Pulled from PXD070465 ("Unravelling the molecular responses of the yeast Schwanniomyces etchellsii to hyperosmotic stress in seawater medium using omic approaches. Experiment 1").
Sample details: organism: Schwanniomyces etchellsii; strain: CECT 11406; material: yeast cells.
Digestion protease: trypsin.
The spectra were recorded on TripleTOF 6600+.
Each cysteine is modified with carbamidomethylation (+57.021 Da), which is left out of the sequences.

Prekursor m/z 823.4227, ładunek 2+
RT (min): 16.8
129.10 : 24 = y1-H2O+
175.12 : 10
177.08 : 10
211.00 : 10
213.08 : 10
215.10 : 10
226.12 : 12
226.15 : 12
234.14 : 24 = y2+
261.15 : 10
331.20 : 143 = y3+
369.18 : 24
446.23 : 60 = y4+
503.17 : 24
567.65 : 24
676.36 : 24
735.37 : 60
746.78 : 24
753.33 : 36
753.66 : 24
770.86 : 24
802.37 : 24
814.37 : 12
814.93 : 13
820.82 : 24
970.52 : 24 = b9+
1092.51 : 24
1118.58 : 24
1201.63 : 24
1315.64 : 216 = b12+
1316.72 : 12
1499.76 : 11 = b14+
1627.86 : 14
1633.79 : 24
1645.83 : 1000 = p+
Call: SGQTLRDLVTEDPSK (probable)
Modifications: none
Calculated mass: 1644.8319 Da
Precursor error: -0.6 ppm
Matched intensity: 73%
Precursor neutral mass: 1644.831 Da
Stretches of unproven order: S1-V9, T10-E11